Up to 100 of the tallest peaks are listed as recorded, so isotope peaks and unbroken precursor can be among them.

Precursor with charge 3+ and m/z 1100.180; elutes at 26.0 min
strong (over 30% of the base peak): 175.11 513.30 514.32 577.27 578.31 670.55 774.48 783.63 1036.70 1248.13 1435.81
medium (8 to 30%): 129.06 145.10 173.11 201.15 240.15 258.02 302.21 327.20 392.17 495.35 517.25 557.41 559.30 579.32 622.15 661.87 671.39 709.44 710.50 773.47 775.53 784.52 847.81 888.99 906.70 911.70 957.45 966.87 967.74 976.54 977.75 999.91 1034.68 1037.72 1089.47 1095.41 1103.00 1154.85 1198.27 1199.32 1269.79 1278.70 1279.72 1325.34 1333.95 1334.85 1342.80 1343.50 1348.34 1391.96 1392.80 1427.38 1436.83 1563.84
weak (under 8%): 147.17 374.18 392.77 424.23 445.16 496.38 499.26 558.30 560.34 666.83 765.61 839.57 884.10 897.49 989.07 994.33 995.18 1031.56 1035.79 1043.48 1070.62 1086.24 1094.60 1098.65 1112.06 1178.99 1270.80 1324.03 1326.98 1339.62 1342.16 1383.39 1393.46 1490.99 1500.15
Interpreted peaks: y1 at 175.11, y6 at 783.63, y6^2 at 392.17, y9^2 at 557.41, y10^2 at 622.15, y11 at 1339.62, y11^2 at 670.55, y14^2 at 847.81, y15^2 at 911.70, y19^2 at 1154.85, y20^2 at 1198.27, y22^2 at 1342.16, y23^2 at 1391.96, y24^3 at 957.45, y25^3 at 999.91, y26^2 at 1563.84, b2 at 173.11, b3 at 302.21, b5 at 517.25, b5-H2O at 499.26, a2 at 145.10, y6+i at 784.52
Sequence: TAEQSVQC(cam)SLEDEKKPEPETNDTHRVDR
Match probability: 99%
Modified residues: carbamidomethylation on C8
Theoretical neutral mass: 3297.5168 Da
Matched intensity: 26%
Bond coverage: 14 of 27
Species: Toxoplasma gondii
Precursor neutral mass: 3297.518 Da

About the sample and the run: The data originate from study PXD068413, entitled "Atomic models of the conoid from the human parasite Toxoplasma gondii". The sample originates from Toxoplasma gondii. Digest: trypsin. The data come from Orbitrap Eclipse. Low-resolution MS/MS; allow 0.5 m/z on fragment masses.